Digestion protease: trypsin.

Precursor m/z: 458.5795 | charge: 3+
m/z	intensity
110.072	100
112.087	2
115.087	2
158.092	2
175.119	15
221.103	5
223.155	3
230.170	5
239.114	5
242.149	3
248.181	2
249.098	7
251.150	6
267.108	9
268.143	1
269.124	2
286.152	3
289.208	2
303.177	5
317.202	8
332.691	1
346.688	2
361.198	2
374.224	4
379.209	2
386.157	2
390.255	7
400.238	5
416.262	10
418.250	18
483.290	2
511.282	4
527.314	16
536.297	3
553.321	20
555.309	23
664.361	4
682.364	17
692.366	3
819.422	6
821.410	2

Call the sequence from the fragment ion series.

The precursor at m/z 458.5795, charge 3+, has a neutral mass of 1372.717 Da.

y series from the C-terminal end, starting value H2O + H+ (19.018):
y1 175.119: +156.101 = R
y2 303.177: +128.058 = Q
y3 416.262: +113.085 = L/I
y4 553.321: +137.059 = H
y5 682.364: +129.043 = E
y6 819.422: +137.058 = H
From the last y ion to the intact peptide (MH+): 554.30 = an open gap

Reading the b ions from the N-terminus, with a proton (1.007) as the start:
b1 317.202: +316.195 = S with the terminal +229.16
b2 418.250: +101.048 = T
b3 555.309: +137.059 = H
b4 692.366: +137.057 = H
b5 821.410: +129.044 = E

The matching sequence is [+229.1629]-STHHEHLQR, which has a calculated mass of 1372.716 Da. Note that the steps do not separate L from I.

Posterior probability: 0.99
Matched peaks:
110.072: imm H
555.309: b3
553.321: y4
418.250: b2
682.364: y5
527.314: a3
175.119: y1
416.262: y3
267.108: HE internal
317.202: b1
249.098: HE-H2O internal
390.255: a2
819.422: y6
251.150: HL internal
230.170: intact tag
303.177: y2
400.238: b2-H2O
239.114: TH internal
221.103: TH-H2O internal
286.152: y2-NH3
536.297: y4-NH3
223.155: HL-CO internal
692.366: b4
242.149: LQ internal
158.092: y1-NH3
821.410: b5
112.087: imm R-NH3
289.208: a1
379.209: HLQ internal
346.688: b4²⁺